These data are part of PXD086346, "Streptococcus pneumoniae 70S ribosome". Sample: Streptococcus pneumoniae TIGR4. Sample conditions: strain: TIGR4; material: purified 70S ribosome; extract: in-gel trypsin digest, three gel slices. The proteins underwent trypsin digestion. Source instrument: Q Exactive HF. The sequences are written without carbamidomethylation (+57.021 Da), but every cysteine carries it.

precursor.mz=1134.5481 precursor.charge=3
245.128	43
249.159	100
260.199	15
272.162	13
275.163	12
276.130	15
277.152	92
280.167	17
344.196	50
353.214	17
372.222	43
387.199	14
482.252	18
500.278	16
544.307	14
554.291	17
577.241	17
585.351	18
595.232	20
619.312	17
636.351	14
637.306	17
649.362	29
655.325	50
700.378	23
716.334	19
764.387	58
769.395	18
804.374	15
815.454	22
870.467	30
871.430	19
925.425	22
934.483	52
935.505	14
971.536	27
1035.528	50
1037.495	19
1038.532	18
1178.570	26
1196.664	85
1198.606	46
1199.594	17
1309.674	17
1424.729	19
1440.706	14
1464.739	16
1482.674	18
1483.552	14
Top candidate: YIIASDSSFAPFVFQNSSNQYTGIDM(ox)ELIK
Reliability: high, 90%
PTMs: oxidation on M26; Error: +1.5 ppm; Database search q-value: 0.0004; Organism: Streptococcus pneumoniae; Neutral mass: 3400.622 Da; Order not fixed by the main ion series: Y1-I2, I3-S18, N19-Q20, G23-I24, M26-L28, I29-K30
Assigned peaks: internal PF at 245.128 | a(2) at 249.159 | y(2) at 260.199 | internal IAS at 272.162 | b(2) at 277.152 | internal PFV at 344.196 | b(3)-H2O at 372.222 | y(5) at 649.362 | y(11)-NH3^2+ at 655.325 | y(6) at 764.387 | y(8) at 934.483 | y(9)-CH4SO at 971.536 | y(9) at 1035.528 | b(10)-H2O at 1037.495 | y(10) at 1198.606 | y(12) at 1440.706